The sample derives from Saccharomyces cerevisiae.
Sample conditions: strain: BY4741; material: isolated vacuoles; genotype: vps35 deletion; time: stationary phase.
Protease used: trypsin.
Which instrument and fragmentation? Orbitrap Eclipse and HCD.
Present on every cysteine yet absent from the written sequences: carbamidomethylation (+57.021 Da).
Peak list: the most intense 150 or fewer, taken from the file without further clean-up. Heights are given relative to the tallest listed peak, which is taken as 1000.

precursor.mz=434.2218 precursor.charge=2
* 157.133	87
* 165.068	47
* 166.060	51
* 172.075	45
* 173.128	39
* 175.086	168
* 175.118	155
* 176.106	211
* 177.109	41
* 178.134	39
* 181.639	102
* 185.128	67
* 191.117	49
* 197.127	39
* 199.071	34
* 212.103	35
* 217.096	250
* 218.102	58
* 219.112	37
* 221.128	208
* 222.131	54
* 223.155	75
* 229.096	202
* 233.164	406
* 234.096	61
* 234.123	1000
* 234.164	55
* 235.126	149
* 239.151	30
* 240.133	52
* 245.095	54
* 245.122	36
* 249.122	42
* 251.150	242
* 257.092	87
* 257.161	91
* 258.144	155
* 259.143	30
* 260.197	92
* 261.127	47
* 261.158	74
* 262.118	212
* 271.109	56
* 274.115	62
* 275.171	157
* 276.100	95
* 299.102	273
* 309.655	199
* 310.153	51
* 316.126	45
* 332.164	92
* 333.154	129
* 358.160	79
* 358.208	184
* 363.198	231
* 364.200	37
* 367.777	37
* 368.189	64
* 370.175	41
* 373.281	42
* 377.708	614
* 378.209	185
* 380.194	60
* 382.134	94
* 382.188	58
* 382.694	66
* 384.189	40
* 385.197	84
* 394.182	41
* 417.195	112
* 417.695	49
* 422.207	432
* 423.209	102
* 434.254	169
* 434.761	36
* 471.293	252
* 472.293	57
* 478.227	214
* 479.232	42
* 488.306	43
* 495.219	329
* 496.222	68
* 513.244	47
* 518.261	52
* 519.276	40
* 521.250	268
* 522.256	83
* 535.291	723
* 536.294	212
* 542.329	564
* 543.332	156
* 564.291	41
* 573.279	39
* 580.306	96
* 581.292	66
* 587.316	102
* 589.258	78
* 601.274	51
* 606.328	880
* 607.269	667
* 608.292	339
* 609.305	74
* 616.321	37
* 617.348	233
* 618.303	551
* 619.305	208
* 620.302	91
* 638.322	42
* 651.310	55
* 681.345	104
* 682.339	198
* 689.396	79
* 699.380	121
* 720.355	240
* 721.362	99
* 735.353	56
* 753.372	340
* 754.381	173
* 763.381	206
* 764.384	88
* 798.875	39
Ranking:
1) NFAIM[+15.9949]QK	90%
Modified residues: oxidation on M5
Chemical formula: C38H62N10O11S
Theoretical neutral mass: 866.4320 Da
Intensity explained: 33%
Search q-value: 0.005
Fragment annotation: {"234.123": "a2", "606.328": "y5", "535.291": "y4", "542.329": "y5-CH4SO", "422.207": "y3", "471.293": "y4-CH4SO", "262.118": "b2", "536.294": "y4 13C", "358.208": "y3-CH4SO", "275.171": "y2", "543.332": "y5-CH4SO 13C", "258.144": "y2-NH3", "235.126": "a2 13C", "333.154": "b3", "423.209": "y3 13C", "332.164": "int(AIM[+15.9949])", "257.161": "y2-H2O", "689.396": "y6-CH4SO", "472.293": "y4-CH4SO 13C", "245.095": "b2-NH3", "518.261": "y4-NH3", "316.126": "b3-NH3", "479.232": "int(FAIM[+15.9949])"}
Probable co-eluting peptide: LHEDILK [z=2] - b2 251.150, y2 260.197, y3 373.281, b3 380.194, y4 488.306, b4 495.219, y5 617.348